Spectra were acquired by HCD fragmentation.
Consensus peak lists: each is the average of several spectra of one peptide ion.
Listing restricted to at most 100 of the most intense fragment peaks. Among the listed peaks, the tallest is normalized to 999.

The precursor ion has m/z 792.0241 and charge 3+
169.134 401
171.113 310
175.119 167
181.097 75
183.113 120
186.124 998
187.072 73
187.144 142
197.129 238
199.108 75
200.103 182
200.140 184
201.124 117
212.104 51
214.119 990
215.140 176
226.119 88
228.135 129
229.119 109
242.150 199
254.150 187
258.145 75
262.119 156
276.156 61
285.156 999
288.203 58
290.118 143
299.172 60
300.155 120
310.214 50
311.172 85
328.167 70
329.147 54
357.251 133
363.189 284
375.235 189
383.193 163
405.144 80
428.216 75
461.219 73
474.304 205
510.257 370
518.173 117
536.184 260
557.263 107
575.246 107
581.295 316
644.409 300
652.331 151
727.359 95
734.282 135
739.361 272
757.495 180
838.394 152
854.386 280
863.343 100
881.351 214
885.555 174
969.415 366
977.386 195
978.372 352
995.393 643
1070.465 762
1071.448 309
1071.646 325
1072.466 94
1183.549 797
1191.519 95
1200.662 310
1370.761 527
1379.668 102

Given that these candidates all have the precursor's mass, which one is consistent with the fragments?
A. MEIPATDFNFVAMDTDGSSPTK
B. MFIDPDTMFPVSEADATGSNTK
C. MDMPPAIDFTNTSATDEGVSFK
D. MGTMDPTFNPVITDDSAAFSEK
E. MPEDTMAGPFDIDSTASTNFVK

Selected: D, MGTMDPTFNPVITDDSAAFSEK.

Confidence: 0.99
Ion assignments: 276.156 -> y2, 363.189 -> y3, 510.257 -> y4, 581.295 -> y5, 652.331 -> y6, 739.361 -> y7, 854.386 -> y8, 969.415 -> y9, 1070.465 -> y10, 1183.549 -> y11, 1379.668 -> y13, 290.118 -> b3, 536.184 -> b5, 734.282 -> b7, 881.351 -> b8, 995.393 -> b9, 1191.519 -> b11, 258.145 -> y2-H2O, 518.173 -> b5-H2O, 863.343 -> b8-H2O, 977.386 -> b9-H2O, 978.372 -> b9-NH3, 262.119 -> a3, 310.214 -> internal PVI, 311.172 -> internal NPV, 405.144 -> internal GTMD